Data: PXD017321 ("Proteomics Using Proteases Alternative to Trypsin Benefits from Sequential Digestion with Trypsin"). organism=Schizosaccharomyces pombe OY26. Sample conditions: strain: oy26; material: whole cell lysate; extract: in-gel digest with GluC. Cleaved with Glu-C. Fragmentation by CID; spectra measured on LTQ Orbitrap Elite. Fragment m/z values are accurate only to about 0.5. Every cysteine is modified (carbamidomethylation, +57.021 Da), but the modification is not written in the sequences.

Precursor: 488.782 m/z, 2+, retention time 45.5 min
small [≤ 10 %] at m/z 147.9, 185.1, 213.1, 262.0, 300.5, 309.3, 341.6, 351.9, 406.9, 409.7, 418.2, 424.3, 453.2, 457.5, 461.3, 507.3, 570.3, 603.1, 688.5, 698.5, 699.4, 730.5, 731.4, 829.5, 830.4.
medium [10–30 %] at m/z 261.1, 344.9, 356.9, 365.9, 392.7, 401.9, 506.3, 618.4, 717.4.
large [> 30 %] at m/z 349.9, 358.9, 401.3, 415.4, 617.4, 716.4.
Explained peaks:
y1	147.9
y2	261.1
b3	418.2
b5	617.4
b6	716.4
b6²⁺	358.9
b7	829.5
b7²⁺	415.4
y7-H2O²⁺	401.9
b3-NH3	401.3
b6-H2O	698.5
a4	461.3
a6	688.5
b5 isotope	618.4
b6 isotope	717.4
Proposed peptide: RFNAKVIE
Probability: 95%
Formula: C44H73N13O12
Explained intensity: 63%
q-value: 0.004
Neutral mass: 975.549 Da
Stretches of unproven order: R1-N3, A4-K5